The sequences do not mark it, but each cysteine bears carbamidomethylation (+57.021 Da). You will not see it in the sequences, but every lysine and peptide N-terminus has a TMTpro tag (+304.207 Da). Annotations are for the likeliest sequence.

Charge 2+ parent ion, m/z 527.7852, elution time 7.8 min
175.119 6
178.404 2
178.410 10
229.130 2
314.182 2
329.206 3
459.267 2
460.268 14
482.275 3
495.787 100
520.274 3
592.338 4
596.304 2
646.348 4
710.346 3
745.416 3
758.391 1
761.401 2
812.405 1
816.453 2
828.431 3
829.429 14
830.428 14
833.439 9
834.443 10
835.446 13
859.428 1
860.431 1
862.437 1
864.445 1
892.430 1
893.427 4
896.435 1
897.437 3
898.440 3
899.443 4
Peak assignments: y1 (175.119), y4 (459.267), b3 (596.304), b4 (710.346), y2-NH3 (229.130), b4-CH4SO (646.348), b5-CH4SO (745.416), b6-CH4SO (816.453), b6-H2O (862.437), parent-CH4SO++ (495.787)
Possible peptides:
1. SGM[+15.9949]NVAR (0.90)
Modified residues: oxidation on M3 | Intensity explained: 49% | Bonds covered: 3 of 6 | Protein: Pyruvate kinase PKM (PKM, P14618) | Taxon: Homo sapiens | Measured neutral mass: 1053.556 Da

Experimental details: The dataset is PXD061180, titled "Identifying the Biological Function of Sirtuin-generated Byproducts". The sample under study is from Homo sapiens. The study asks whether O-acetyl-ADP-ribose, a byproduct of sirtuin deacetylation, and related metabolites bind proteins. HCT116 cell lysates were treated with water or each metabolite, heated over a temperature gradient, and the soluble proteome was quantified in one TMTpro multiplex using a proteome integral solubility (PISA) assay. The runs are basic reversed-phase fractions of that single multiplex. Sample details: strain: HCT116; material: cell lysate; extract: soluble fraction after 48-58 °C heat gradient; multiplexed treatments: water control, O-acetyl-ADP-ribose, ADP-ribose, nicotinamide, NAD, AMP (1 mM each). The protein sample was treated with trypsin for digestion. Precursors were fragmented using HCD; instrument: Orbitrap Fusion Lumos.